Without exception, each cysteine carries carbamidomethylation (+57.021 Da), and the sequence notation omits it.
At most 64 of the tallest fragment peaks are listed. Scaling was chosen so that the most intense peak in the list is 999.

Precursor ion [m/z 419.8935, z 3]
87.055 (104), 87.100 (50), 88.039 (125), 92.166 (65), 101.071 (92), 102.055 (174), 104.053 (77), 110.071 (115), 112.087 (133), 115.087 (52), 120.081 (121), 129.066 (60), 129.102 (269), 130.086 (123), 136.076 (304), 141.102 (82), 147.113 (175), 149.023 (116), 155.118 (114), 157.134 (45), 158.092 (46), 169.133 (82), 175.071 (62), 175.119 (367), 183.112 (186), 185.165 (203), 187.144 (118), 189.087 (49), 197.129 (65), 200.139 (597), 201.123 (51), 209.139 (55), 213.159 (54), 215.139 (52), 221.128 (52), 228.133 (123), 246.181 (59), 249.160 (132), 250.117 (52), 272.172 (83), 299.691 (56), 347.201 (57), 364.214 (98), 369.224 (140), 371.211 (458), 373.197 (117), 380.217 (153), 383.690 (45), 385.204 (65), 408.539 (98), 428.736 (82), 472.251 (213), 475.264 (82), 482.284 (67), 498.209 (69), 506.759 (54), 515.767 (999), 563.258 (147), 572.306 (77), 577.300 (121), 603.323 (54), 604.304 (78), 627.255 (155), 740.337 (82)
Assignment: NLSSEEVARPR
Match probability: 0.99
Alternatives: -
PTMs: none
Molecular formula: C51H88N18O19
Error: +9.0 ppm
Explained intensity: 39%
Bond coverage: 8 of 10
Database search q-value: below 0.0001
Protein match: SH3-containing GRB2-like protein 3-interacting protein 1 (Sgip1, Q8VD37)
Measured neutral mass: 1256.659 Da
Residues the ladder does not order: V7-R9
Marked peaks:
ion	m/z
a1	87.055
immonium E	102.055
immonium R-NH3	112.087
y1-NH3	158.092
y1	175.119
a2	200.139
b2	228.133
y2	272.172
y5²⁺	299.691
y6²⁺	364.214
y7²⁺	428.736
y8²⁺	472.251
y4-NH3	482.284
y9-H2O²⁺	506.759
y9²⁺	515.767
y10²⁺	572.306

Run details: The origin of the sample is Mus musculus. Sample details: material: brain tryptic digest; dose: 100 ng peptide injected. The protease here was trypsin. Instrument used: Q Exactive. Fragmentation used: HCD.